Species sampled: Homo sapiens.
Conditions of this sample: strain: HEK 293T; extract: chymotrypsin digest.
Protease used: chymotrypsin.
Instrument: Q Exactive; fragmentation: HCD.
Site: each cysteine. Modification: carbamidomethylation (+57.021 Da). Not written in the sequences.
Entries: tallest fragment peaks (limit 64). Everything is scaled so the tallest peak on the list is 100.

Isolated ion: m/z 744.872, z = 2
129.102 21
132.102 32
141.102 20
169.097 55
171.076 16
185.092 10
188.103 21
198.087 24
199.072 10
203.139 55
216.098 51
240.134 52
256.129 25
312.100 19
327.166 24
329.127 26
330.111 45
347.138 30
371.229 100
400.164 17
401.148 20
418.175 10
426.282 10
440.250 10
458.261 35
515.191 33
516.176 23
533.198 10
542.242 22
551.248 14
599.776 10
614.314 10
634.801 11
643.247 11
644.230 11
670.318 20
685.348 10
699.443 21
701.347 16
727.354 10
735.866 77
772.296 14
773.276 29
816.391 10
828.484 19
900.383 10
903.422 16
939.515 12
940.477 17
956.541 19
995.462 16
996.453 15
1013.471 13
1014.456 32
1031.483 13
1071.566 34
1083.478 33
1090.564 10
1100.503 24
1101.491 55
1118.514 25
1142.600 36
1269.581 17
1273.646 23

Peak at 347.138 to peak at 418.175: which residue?
The separation is 71.037, consistent with alanine (A) at residue mass 71.037.

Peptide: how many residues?
Residue count: 14.

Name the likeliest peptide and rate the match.
QSMADQEKISPAAL 99%

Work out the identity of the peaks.
  132.102 y_1+
  141.102 int. PA-CO
  169.097 int. PA
  185.092 int. SP
  188.103 a_2+
  198.087 b_2-H2O+
  199.072 b_2-NH3+
  203.139 y_2+
  216.098 b_2+
  240.134 int. PAA
  256.129 int. SPA
  327.166 int. SPAA
  329.127 b_3-H2O+
  330.111 b_3-NH3+
  347.138 b_3+
  371.229 y_4+
  400.164 b_4-H2O+
  401.148 b_4-NH3+
  418.175 b_4+
  440.250 y_5-H2O+
  458.261 y_5+
  515.191 b_5-H2O+
  516.176 b_5-NH3+
  533.198 b_5+
  551.248 b_10-NH3++
  599.776 b_11-NH3++
  634.801 b_12-H2O++
  643.247 b_6-H2O+
  644.230 b_6-NH3+
  670.318 b_13-H2O++
  699.443 y_7+
  735.866 prec-H2O++
  772.296 b_7-H2O+
  773.276 b_7-NH3+
  828.484 y_8+
  900.383 b_8-H2O+
  939.515 y_9-NH3+
  956.541 y_9+
  1013.471 b_9-H2O+
  1014.456 b_9-NH3+
  1031.483 b_9+
  1071.566 y_10+
  1100.503 b_10-H2O+
  1101.491 b_10-NH3+
  1118.514 b_10+
  1142.600 y_11+
  1269.581 b_12-NH3+
  1273.646 y_12+

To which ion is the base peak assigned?
The m/z 371.229 peak is y_4+, meaning the last 4 residues (PAAL), charge 1+.

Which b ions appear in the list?
b2, b3, b4, b5, b9 and b10.

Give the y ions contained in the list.
y1, y2, y4, y5, y7, y8, y9, y10, y11 and y12.